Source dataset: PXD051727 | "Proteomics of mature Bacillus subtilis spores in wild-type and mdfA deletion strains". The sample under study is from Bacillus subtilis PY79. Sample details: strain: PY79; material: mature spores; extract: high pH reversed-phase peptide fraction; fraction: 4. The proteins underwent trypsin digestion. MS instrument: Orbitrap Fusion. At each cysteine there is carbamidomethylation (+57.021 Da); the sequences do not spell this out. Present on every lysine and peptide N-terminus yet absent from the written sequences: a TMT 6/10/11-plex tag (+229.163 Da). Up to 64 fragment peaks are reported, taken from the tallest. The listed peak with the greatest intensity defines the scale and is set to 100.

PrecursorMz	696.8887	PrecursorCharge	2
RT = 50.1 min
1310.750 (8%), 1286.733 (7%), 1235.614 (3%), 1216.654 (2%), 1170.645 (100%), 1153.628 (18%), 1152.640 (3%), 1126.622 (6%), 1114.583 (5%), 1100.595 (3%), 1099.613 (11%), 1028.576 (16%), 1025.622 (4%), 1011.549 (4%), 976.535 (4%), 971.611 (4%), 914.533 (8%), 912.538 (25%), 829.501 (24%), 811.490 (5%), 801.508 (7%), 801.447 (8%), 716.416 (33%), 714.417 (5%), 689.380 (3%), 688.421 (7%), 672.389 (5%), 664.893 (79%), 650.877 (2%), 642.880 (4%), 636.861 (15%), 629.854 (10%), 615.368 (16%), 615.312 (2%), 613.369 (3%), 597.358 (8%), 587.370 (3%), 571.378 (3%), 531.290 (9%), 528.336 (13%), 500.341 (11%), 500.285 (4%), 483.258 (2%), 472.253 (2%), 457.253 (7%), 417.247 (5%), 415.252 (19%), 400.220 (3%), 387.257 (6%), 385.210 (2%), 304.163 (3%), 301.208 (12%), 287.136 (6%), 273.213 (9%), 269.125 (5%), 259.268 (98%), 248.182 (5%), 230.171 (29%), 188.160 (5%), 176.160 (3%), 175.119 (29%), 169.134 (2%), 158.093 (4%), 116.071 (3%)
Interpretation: ANLSTLM[Oxidation]IER
Chance of being right: 99%
Modified residues: oxidation on M7
Molecular formula: C56[13C]4H106N15[15N]O19S
Error: -1.2 ppm
Backbone bonds with an ion: 9 of 9
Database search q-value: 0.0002
From protein: Thioredoxin reductase (trxB, P80880)
Residues: 28-37
Species: Bacillus subtilis
Measured neutral mass: 1391.763 Da
Residues whose order the peaks leave open: none
Labelled peaks:
1310.750 (8%) "?", 1286.733 (7%) "?", 1235.614 (3%) "?", 1216.654 (2%) "?", 1170.645 (100%) "?", 1153.628 (18%) "?", 1152.640 (3%) "?", 1126.622 (6%) "?", 1114.583 (5%) "?", 1100.595 (3%) "?", 1099.613 (11%) "?", 1028.576 (16%) "y9-CH4SO", 1025.622 (4%) "b8-CH4SO", 1011.549 (4%) "?", 976.535 (4%) "b7", 971.611 (4%) "?", 914.533 (8%) "y8-CH4SO", 912.538 (25%) "b7-CH4SO", 829.501 (24%) "b6", 811.490 (5%) "b6-H2O", 801.508 (7%) "a6", 801.447 (8%) "y7-CH4SO", 716.416 (33%) "b5", 714.417 (5%) "y6-CH4SO", 689.380 (3%) "?", 688.421 (7%) "a5", 672.389 (5%) "?", 664.893 (79%) "prec-CH4SO 2+", 650.877 (2%) "?", 642.880 (4%) "?", 636.861 (15%) "?", 629.854 (10%) "?", 615.368 (16%) "b4", 615.312 (2%) "?", 613.369 (3%) "y5-CH4SO", 597.358 (8%) "b4-H2O", 587.370 (3%) "a4", 571.378 (3%) "?", 531.290 (9%) "?", 528.336 (13%) "b3", 500.341 (11%) "a3", 500.285 (4%) "y4-CH4SO", 483.258 (2%) "?", 472.253 (2%) "?", 457.253 (7%) "?", 417.247 (5%) "y3", 415.252 (19%) "b2", 400.220 (3%) "y3-NH3", 387.257 (6%) "a2", 385.210 (2%) "?", 304.163 (3%) "y2", 301.208 (12%) "b1", 287.136 (6%) "y2-NH3", 273.213 (9%) "a1", 269.125 (5%) "?", 259.268 (98%) "?", 248.182 (5%) "?", 230.171 (29%) "tag ion", 188.160 (5%) "?", 176.160 (3%) "?", 175.119 (29%) "y1", 169.134 (2%) "?", 158.093 (4%) "y1-NH3", 116.071 (3%) "?"